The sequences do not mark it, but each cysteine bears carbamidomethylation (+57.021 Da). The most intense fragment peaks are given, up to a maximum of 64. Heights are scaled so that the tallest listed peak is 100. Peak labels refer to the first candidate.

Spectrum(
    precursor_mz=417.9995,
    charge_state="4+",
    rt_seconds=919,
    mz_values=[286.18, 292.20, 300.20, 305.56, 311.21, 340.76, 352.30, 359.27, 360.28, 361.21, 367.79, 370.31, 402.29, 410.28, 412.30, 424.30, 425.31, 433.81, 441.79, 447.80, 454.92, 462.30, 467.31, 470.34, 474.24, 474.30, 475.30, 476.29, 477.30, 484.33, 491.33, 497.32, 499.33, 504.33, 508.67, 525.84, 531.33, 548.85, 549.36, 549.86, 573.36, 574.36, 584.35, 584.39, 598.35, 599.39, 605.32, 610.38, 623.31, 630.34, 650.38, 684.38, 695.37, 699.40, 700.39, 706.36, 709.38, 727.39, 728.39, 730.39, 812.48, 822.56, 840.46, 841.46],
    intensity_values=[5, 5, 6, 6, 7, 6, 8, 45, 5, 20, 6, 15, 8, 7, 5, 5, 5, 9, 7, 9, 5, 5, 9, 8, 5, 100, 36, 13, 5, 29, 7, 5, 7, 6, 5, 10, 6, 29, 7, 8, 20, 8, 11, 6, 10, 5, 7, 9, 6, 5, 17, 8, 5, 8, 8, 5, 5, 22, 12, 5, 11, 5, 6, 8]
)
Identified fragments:
m/z 359.27: y3
m/z 360.28: y3 iso1
m/z 370.31: b3
m/z 402.29: y7 2+
m/z 433.81: b8 2+
m/z 467.31: b4
m/z 474.30: y4
m/z 475.30: y4 iso1
m/z 484.33: b9 2+
m/z 548.85: b10 2+
m/z 573.36: y5
m/z 574.36: y5 iso1
m/z 598.35: b11 2+
m/z 650.38: y12 2+
m/z 684.38: y6-H2O
Rank 1: KKIPGRVSTEVDARL
How sure: 0.99
Modified residues: none; Chemical formula: C72H129N23O22; Precursor mass error: +0.4 ppm; Observed mass: 1667.969 Da; Residues the ladder does not order: K1-I3, G5-S8, A13-L15

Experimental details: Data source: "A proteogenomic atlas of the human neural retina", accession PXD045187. Source organism: Homo sapiens. Conditions of this sample: material: neural retina; clinical group: healthy (no visual impairment). The proteins underwent chymotrypsin digestion. MS/MS acquired on timsTOF Pro 2. Low-resolution MS/MS; allow 0.5 m/z on fragment masses.